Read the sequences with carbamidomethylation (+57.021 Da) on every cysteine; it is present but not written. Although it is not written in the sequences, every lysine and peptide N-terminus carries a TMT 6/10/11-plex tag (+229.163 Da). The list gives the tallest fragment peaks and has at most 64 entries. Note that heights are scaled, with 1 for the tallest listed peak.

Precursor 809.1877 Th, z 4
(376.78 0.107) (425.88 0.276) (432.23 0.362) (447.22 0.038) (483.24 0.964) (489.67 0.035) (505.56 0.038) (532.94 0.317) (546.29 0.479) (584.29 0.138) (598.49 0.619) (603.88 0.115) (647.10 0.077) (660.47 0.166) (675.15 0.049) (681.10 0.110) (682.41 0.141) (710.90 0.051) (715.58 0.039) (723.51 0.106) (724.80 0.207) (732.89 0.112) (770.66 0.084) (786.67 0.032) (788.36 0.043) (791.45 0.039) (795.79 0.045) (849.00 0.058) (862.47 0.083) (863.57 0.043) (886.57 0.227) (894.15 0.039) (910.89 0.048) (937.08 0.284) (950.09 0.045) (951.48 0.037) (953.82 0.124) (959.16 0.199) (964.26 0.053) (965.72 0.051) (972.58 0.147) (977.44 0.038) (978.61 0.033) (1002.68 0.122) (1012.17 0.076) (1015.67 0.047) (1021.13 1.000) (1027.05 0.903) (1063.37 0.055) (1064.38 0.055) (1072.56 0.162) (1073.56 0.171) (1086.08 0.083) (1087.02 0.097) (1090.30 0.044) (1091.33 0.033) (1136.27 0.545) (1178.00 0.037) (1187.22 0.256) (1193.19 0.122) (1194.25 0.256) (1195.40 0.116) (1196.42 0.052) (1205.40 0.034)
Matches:
* FKDDVMPATYCEIDLDKEK (confidence 99%)
Modified residues: only the fixed ones
Molecular formula: C133[13C]16H237N27[15N]4O43S2
Mass error: +1.4 ppm
Explained intensity: 26%
Cleavages seen: 7 of 18
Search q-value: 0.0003
Measured neutral mass: 3232.722 Da
Ions assigned: 432.23 is y3++; 483.24 is b4++; 546.29 is y5++; 723.51 is b9-H2O++; 724.80 is y14+++ or y8++; 732.89 is b9++; 862.47 is y3; 863.57 is y3 isotope; 894.15 is b11++; 1072.56 is b14++; 1086.08 is y14++; 1193.19 is y16++

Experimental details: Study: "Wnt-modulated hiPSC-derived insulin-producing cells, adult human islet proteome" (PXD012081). Species of origin: Homo sapiens. Experimental condition: run type: fraction series; material: hiPSC-derived pancreatic endocrine cells and adult pancreatic islets (mixed in TMT pool); extract: basic pH reversed-phase peptide fraction. Protease: trypsin. Fragmentation: CID; instrument: Orbitrap Fusion. Fragment tolerance: 0.5 m/z.